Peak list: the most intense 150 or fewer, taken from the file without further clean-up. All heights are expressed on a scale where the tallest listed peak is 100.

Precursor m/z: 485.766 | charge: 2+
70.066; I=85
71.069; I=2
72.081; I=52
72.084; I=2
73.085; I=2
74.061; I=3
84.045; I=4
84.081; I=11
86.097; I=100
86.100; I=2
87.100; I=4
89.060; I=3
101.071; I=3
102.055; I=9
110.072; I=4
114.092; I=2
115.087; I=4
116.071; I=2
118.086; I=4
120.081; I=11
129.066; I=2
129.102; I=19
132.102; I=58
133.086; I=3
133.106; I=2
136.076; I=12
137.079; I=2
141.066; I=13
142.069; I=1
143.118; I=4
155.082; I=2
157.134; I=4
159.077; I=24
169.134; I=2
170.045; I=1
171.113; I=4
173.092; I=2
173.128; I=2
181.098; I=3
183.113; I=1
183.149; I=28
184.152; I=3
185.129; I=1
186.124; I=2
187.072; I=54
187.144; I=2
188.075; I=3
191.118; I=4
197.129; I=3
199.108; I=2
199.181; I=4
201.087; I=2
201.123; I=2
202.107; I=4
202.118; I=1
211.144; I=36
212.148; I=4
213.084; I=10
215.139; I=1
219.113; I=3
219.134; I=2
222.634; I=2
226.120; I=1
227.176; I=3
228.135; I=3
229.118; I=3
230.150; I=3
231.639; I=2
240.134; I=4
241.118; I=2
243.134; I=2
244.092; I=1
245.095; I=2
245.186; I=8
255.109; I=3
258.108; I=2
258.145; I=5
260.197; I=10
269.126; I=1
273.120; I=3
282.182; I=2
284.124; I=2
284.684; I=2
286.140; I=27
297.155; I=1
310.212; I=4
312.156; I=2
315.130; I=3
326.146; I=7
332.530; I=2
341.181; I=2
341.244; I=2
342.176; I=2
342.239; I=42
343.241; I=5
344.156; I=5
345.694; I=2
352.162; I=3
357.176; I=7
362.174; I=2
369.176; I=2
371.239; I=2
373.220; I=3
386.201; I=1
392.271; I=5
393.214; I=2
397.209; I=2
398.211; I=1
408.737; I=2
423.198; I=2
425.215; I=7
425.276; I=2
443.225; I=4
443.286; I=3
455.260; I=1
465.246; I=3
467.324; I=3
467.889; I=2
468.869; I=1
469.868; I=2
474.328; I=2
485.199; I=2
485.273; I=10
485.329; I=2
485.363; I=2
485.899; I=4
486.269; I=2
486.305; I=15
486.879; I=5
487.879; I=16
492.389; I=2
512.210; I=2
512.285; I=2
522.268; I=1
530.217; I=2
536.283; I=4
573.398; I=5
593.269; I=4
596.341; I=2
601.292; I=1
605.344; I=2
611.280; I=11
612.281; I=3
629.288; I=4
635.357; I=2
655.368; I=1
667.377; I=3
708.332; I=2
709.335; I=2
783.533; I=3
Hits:
#1 GEVAGGGTPLL, 0.99
Modifications: none
Theoretical neutral mass: 969.5131 Da
Intensity explained: 64%
Cleavages seen: 7 of 10
Observed mass: 969.517 Da
Residues the ladder does not order: G1-E2
Annotation: 86.10 = immonium L/I; 70.07 = immonium P; 132.10 = y(1)+; 187.07 = b(2)+; 72.08 = immonium V; 342.24 = y(3)+; 211.14 = internal-PL; 183.15 = internal-PL-CO; 286.14 = b(3)+; 159.08 = a(2)+; 611.28 = b(8)-H2O+; 102.06 = immonium E; 245.19 = y(2)+; 357.18 = b(4)+; 258.15 = a(3)+; 343.24 = y(3)+ iso1; 84.05 = immonium E-H2O; 87.10 = immonium L/I iso1; 629.29 = b(8)+; 171.11 = internal-VA; 143.12 = internal-VA-CO; 212.15 = internal-PL iso1; 227.18 = y(2)-H2O+; 612.28 = b(8)-H2O+ iso1; 273.12 = internal-GGGT; 101.07 = internal-AG-CO; 184.15 = internal-PL-CO iso1; 228.14 = internal-VAG; 188.08 = b(2)+ iso1; 74.06 = immonium T; 667.38 = y(8)-H2O+; 181.10 = internal-TP-H2O; 443.29 = y(4)+; 229.12 = internal-EV; 199.11 = internal-TP; 133.11 = y(1)+ iso1; 71.07 = immonium P iso1; 129.07 = internal-AG; 201.12 = internal-EV-CO; 708.33 = b(9)-H2O+; 596.34 = y(7)-H2O+; 425.28 = y(4)-H2O+; 709.34 = b(9)-H2O+ iso1; 73.09 = immonium V iso1; 114.09 = y(1)-H2O+; 601.29 = a(8)+

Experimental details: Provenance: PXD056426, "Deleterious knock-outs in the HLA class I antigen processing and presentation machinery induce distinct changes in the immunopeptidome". The origin of the sample is Homo sapiens. Sample details: strain: HAP1; material: cultured cells; extract: HLA class I immunopeptides (W6/32 immunoprecipitation). Digestion protocol: none (no protease). The instrument was Q Exactive HF, and the fragmentation method was HCD.